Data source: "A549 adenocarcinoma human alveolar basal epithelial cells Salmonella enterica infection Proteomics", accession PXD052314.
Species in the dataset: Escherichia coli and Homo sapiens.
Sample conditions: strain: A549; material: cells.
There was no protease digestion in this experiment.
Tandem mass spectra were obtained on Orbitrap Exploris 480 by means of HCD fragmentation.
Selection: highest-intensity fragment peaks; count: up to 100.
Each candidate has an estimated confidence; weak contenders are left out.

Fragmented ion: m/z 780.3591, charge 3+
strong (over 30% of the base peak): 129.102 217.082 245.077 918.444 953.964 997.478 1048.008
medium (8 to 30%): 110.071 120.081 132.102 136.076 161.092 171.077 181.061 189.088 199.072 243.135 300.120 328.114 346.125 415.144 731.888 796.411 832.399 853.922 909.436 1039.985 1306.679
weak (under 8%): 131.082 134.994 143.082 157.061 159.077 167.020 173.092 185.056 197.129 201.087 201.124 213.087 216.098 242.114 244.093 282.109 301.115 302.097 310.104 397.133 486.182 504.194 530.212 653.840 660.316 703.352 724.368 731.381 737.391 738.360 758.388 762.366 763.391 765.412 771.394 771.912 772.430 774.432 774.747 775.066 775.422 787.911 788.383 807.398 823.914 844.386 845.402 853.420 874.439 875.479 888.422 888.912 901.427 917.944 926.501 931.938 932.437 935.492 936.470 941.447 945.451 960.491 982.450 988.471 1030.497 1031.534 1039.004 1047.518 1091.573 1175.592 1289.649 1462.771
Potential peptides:
* DETSAEDEGVSQRKFLDGNEL (confidence 99%)
Elemental formula: C96H151N27O41; Calculated monoisotopic mass: 2338.0561 Da; Cleavages seen: 13 of 20; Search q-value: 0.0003; Source protein: Chloride intracellular channel protein 1 (CLIC1, O00299); Residues: 153-173; Organism: Homo sapiens; Measured neutral mass: 2338.055 Da
Fragment annotation: y1 (132.102), y6 (660.316), y7 (807.398), y8 (935.492), y9 (1091.573), y11 (1306.679), y11^2+ (653.840), y13 (1462.771), y13^2+ (731.888), y14^2+ (796.411), y15^2+ (853.922), y16^2+ (918.444), y17^2+ (953.964), y18^2+ (997.478), y19^2+ (1048.008), b2 (245.077), b3 (346.125), b5 (504.194), y2-H2O (243.135), y5-NH3 (530.212), y11-NH3 (1289.649), y15-NH3^2+ (845.402), y16-H2O^2+ (909.436), y17-NH3^2+ (945.451), y18-H2O^2+ (988.471), y19-H2O^2+ (1039.004), b3-H2O (328.114), b4-H2O (415.144), b5-H2O (486.182), a2 (217.082), internal SA-CO (131.082), internal SA (159.077), internal TS-CO (161.092), internal TS-H2O (171.077), internal AE-CO (173.092), internal TS (189.088), internal AE (201.087), internal SQ (216.098), internal NE (244.093), internal GNE (301.115), internal DEG (302.097), imm. F (120.081)